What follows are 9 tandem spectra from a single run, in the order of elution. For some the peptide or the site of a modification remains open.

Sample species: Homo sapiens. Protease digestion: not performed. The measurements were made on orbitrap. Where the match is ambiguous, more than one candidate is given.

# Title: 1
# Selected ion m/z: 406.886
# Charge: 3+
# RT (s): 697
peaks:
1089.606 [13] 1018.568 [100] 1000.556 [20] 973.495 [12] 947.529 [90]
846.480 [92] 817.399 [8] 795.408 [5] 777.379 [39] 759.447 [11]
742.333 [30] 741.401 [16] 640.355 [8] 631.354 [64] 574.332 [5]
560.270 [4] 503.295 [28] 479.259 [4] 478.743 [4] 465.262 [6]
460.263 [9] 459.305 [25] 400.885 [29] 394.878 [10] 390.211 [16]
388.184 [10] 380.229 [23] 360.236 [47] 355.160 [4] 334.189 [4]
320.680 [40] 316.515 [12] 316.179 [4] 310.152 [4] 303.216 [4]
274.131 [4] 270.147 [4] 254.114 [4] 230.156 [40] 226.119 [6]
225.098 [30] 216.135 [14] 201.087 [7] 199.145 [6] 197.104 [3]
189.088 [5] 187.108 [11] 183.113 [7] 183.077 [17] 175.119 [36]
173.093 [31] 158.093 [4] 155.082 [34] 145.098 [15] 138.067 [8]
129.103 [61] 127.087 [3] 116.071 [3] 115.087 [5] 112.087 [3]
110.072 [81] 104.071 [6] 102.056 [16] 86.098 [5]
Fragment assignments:
mz,ion
175.119,y1+ +R
303.216,y2+ +K
360.236,y3+ +G
459.305,y4+ +V
230.156,y4++
574.332,y5+ +D
631.354,y6+ +G
316.179,y6++
759.447,y7+ +K
380.229,y7++
846.480,y8+ +S
947.529,y9+ +T
316.515,y9+++
1018.568,y10+ +A
1089.606,y11+ +A
201.087,b2+ +EA
158.093,y1-NH3+
465.262,y9-H2O++
1000.556,y10-H2O+
183.077,b2-H2O+
254.114,b3-H2O+
355.160,b4-H2O+
742.333,b8-H2O+
102.056,a1+
173.093,a2+
400.885,prec-H2O+++
189.088,int. TS
216.135,int. SK
388.184,int. SKGD
112.087,Imm-R-NH3
First choice: EAATSKGDVGKR [0.99]

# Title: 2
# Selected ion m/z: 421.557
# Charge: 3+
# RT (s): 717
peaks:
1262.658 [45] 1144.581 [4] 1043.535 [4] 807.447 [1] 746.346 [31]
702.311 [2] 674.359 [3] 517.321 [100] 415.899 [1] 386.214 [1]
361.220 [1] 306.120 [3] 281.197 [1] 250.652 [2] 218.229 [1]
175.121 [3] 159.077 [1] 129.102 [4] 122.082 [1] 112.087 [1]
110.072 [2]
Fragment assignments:
mz,ion
175.121,y1+ +R
517.321,y4+ +VRS
746.346,b7+
250.652,y4-NH3++
1043.535,y9-NH3+
1144.581,y10-NH3+
1262.658,prec+
159.077,int. AS
112.087,Imm-R-NH3
First choice: TTNRASDVRSR [0.60]

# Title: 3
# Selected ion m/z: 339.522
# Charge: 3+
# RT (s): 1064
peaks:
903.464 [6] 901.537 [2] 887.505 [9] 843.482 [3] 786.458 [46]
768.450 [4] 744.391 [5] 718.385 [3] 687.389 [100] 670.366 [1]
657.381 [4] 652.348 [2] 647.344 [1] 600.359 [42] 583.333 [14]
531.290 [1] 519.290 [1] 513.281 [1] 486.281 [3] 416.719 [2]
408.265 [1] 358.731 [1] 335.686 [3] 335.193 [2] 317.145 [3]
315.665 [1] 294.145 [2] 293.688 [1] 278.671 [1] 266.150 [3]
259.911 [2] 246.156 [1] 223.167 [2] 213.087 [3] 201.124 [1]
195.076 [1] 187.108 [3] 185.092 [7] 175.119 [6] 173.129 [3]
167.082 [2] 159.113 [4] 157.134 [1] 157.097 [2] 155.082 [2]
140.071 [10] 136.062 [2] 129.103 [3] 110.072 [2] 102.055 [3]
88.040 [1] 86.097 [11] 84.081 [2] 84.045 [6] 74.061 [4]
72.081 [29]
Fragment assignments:
mz,ion
175.119,y1+ +R
246.156,y2+ +A
600.359,y5+ +PTR
687.389,y6+ +S
786.458,y7+ +V
887.505,y8+ +T
486.281,y4-NH3+
583.333,y5-NH3+
670.366,y6-NH3+
335.193,y6-H2O++
335.686,y6-NH3++
768.450,y7-H2O+
213.087,b2-H2O+
102.055,a1+
157.097,int. SP-CO
159.113,int. VS-CO
167.082,int. SP-H2O
173.129,int. TV-CO
185.092,int. SP
187.108,int. VS
201.124,int. TV
72.081,Imm-V
74.061,Imm-T
84.045,Imm-E-H2O
First choice: ETVSPTRAR [0.99]

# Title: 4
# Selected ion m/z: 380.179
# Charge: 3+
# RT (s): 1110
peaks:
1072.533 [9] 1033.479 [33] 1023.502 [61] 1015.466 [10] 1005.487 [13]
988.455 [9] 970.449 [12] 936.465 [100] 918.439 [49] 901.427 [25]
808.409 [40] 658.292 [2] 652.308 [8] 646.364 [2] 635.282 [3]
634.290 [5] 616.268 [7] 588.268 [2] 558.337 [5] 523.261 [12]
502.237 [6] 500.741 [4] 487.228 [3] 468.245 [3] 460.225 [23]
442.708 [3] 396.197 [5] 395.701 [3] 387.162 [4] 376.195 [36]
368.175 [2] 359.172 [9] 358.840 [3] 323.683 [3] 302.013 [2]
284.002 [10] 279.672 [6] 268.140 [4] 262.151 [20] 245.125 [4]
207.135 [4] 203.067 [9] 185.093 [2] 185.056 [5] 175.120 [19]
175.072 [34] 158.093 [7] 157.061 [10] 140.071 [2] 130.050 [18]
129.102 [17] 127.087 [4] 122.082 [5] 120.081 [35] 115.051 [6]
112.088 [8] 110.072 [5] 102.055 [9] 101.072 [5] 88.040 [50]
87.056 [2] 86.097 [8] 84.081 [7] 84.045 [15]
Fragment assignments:
mz,ion
175.120,y1+ +R
262.151,y2+ +S
376.195,y3+ +N
523.261,y4+ +F
652.308,y5+ +E
808.409,y6+ +R
936.465,y7+ +Q
1023.502,y8+ +S
203.067,b2+ +DS
487.228,b4+ +QR
616.268,b5+ +E
158.093,y1-NH3+
245.125,y2-NH3+
359.172,y3-NH3+
634.290,y5-H2O+
635.282,y5-NH3+
395.701,y6-H2O++
396.197,y6-NH3++
460.225,y7-NH3++
1005.487,y8-H2O+
185.056,b2-H2O+
88.040,a1+
175.072,a2+
84.045,Imm-E-H2O
87.056,Imm-N
101.072,Imm-Q
102.055,Imm-E
112.088,Imm-R-NH3
120.081,Imm-F
First choice: DSQREFNSR [0.99]

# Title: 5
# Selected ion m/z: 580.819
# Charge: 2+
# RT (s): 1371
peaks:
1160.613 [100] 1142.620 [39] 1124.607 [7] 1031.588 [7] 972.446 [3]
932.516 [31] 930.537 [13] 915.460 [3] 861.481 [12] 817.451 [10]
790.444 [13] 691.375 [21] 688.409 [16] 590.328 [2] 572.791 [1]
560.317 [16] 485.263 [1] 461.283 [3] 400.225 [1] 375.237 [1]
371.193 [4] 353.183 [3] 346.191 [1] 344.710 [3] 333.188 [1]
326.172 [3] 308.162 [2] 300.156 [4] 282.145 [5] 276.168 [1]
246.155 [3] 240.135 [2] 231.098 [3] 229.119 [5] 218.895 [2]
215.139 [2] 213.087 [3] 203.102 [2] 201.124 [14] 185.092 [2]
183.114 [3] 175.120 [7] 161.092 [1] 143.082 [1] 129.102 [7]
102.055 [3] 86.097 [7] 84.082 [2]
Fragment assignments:
mz,ion
175.120,y1+ +R
276.168,y2+ +T
375.237,y3+ +V
560.317,y5+ +GQ
688.409,y6+ +K
344.710,y6++
817.451,y7+ +E
930.537,y8+ +L
1031.588,y9+ +T
231.098,b2+ +ET
400.225,y7-H2O++
213.087,b2-H2O+
326.172,b3-H2O+
102.055,a1+
203.102,a2+
84.082,Imm-K-NH3
86.097,Imm-L/I
First choice: ETLEKGQVTR [0.99]

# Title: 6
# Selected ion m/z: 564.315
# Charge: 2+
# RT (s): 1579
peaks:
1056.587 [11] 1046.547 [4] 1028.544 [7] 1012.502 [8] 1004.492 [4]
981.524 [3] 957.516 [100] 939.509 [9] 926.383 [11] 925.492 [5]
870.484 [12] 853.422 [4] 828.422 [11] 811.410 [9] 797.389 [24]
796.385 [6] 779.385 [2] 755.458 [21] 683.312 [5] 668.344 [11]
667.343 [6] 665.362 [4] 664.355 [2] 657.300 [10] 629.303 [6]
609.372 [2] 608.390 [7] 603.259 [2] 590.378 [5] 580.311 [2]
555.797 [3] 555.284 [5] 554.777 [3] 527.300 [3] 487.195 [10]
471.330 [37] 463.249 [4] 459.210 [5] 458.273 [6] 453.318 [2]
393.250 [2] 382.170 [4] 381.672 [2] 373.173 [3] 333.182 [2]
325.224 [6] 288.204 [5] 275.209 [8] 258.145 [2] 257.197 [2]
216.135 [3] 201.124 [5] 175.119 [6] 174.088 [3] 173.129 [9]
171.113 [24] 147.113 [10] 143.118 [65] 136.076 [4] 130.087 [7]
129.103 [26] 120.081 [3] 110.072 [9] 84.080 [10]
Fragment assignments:
mz,ion
147.113,y1+ +K
275.209,y2+ +K
471.330,y4+ +PV
608.390,y5+ +H
755.458,y6+ +F
870.484,y7+ +D
957.516,y8+ +S
1056.587,y9+ +V
171.113,b2+ +AV
258.145,b3+ +S
373.173,b4+ +D
657.300,b6+ +FH
853.422,b8+ +PV
981.524,b9+ +K
129.103,y1-H2O+
130.087,y1-NH3+
257.197,y2-H2O+
453.318,y4-H2O+
939.509,y8-H2O+
143.118,a2+
629.303,a6+
555.797,prec-NH3++
325.224,int. PVK
487.195,int. SDFH
84.080,Imm-K-NH3
110.072,Imm-H
120.081,Imm-F
First choice: AVSDFHPVKK [0.99]

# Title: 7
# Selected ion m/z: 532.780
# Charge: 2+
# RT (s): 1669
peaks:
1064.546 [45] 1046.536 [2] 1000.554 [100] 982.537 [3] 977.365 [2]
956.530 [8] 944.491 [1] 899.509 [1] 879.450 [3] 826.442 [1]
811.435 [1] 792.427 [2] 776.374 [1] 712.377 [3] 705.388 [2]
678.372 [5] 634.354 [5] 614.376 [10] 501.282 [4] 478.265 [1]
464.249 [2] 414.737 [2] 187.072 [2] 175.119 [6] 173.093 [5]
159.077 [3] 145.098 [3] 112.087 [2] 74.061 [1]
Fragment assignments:
mz,ion
175.119,y1+ +R
678.372,y5+
173.093,b2+ +TA
614.376,y5-CH4SO+
776.374,y6-NH3+
899.509,y8-CH4SO+
826.442,b8-CH4SO+
74.061,a1+
145.098,a2+
1064.546,prec+
112.087,Imm-R-NH3
First choice: TAVDM(ox)ISRR [0.90]

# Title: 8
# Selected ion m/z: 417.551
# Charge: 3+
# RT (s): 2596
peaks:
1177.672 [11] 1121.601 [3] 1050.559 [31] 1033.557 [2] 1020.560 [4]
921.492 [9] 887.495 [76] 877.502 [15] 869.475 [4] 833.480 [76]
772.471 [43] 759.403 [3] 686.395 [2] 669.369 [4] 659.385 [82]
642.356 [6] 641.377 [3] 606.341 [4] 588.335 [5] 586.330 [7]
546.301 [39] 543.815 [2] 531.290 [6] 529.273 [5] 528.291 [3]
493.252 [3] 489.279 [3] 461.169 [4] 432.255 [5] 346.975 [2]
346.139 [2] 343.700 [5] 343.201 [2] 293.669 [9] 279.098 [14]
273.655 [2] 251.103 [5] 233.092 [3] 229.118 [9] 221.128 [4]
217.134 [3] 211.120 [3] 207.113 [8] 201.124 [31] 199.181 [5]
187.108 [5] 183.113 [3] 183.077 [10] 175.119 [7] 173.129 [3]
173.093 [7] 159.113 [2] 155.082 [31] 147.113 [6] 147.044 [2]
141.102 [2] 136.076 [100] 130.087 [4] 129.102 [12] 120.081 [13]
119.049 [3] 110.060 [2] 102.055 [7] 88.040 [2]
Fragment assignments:
mz,ion
147.113,y1+ +K
432.255,y3+ +RE
546.301,y4+ +N
273.655,y4++
659.385,y5+ +I
772.471,y6+ +I
887.495,y7+ +D
1050.559,y8+ +Y
1121.601,y9+ +A
129.102,y1-H2O+
130.087,y1-NH3+
528.291,y4-H2O+
529.273,y4-NH3+
641.377,y5-H2O+
642.356,y5-NH3+
183.077,b2-H2O+
346.139,b3-H2O+
461.169,b4-H2O+
102.055,a1+
173.093,a2+
201.124,int. DI-CO
229.118,int. DI
251.103,int. YD-CO
279.098,int. YD
88.040,Imm-D
136.076,Imm-Y
First choice: EAYDIINREK [0.99]

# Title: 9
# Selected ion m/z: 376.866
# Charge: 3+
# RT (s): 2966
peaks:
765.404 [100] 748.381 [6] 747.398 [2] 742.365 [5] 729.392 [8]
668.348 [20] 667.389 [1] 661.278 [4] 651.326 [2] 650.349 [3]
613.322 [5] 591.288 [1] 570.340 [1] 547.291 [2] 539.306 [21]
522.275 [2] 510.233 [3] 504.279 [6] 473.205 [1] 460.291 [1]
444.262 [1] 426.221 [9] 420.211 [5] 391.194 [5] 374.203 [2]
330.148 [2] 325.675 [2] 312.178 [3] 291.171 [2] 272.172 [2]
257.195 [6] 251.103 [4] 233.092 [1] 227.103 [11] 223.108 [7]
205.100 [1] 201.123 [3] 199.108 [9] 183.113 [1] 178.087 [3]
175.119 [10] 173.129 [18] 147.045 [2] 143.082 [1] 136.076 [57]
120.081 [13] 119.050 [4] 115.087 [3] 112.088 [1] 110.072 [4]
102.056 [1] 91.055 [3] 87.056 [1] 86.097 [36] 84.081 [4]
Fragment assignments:
mz,ion
175.119,y1+ +R
312.178,y2+ +H
426.221,y3+ +N
539.306,y4+ +I
668.348,y5+ +E
765.404,y6+ +P
251.103,b2+ +YS
205.100,y3-NH3++
522.275,y4-NH3+
651.326,y5-NH3+
325.675,y5-H2O++
748.381,y6-NH3+
374.203,y6-H2O++
233.092,b2-H2O+
223.108,a2+
173.129,int. SI-CO
183.113,int. SI-H2O
199.108,int. PE-CO
201.123,int. SI
227.103,int. PE
591.288,int. PEINH
86.097,Imm-L/I
87.056,Imm-N
102.056,Imm-E
110.072,Imm-H
112.088,Imm-R-NH3
136.076,Imm-Y
First choice: YSIPEINHR [0.99]